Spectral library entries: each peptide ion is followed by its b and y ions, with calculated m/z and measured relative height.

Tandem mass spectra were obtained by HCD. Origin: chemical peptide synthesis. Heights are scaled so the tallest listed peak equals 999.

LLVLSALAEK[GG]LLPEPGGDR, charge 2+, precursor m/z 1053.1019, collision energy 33
175.119 60 y1+
227.175 240 b2+
326.244 210 b3+
501.242 400 y5+
526.360 20 b5+
597.397 140 b6+
630.284 30 y6+
710.481 80 b7+
727.337 999 y7+
781.518 60 b8+
840.421 370 y8+
910.561 40 b9+
953.505 230 y9+
996.560 30 y18++
1152.699 50 b10+
1195.643 170 y10+
1265.783 50 b11+
1324.686 230 y11+
1378.867 70 b12+
1395.723 380 y12+
1508.807 200 y13+
1579.844 130 y14+
1666.876 180 y15+
1779.960 50 y16+

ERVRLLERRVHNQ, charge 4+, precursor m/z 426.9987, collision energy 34
147.076 999 y1+
261.119 310 y2+
271.164 551 b4++
286.151 207 b2+
327.706 69 b5++
351.549 103 b8+++
384.248 448 b6++
385.219 69 b3+
398.178 138 y3+
403.583 276 b9+++
405.228 344 y6++
436.605 241 b10+++
448.769 482 b7++
473.948 310 y11+++
482.292 896 b11+++
520.306 827 b12+++
582.833 207 y9++

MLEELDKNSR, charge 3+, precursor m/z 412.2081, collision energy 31
175.119 175 y1+
245.132 165 b2+
252.648 134 y4++
262.151 237 y2+
310.162 155 y5++
366.704 371 y6++
374.174 21 b3+
376.194 639 y3+
431.225 453 y7++
487.237 515 b8++
495.746 690 y8++
503.217 21 b4+
504.289 834 y4+
552.288 793 y9++
619.316 999 y5+
732.400 711 y6+
861.442 618 y7+
973.466 31 b8+
990.485 196 y8+

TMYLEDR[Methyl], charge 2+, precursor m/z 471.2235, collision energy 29
189.135 110 y1+
233.095 190 b2+
304.162 80 y2+
355.179 20 y5++
396.159 30 b3+
433.204 160 y3+
546.288 310 y4+
709.352 999 y5+
840.392 50 y6+

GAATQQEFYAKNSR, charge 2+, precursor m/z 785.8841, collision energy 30
129.066 110 b2+
175.119 90 y1+
200.103 260 b3+
262.151 110 y2+
301.151 350 b4+
376.194 390 y3+
429.209 160 b5+
504.289 320 y4+
557.268 60 b6+
571.783 90 y9++
575.326 529 y5+
635.812 250 y10++
686.336 719 y11++
721.855 509 y12++
738.389 609 y6+
757.373 60 y13++
833.379 60 b8+
885.458 799 y7+
996.442 90 b9+
1014.500 869 y8+
1067.479 50 b10+
1142.559 999 y9+
1270.617 400 y10+
1309.617 20 b12+
1371.665 130 y11+
1442.702 20 y12+

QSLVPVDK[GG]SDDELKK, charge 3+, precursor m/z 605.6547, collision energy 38
147.113 440 y1+
216.098 260 b2+
275.208 609 y2+
329.182 430 b3+
388.292 270 y3+
428.250 70 b4+
517.334 320 y4+
538.783 120 y8++
596.296 210 y9++
632.361 330 y5+
645.830 130 y10++
694.357 999 y11++
743.891 40 y12++
747.388 270 y6+
834.420 939 y7+
1076.558 220 y8+
1191.585 629 y9+
1290.654 210 y10+
1387.706 180 y11+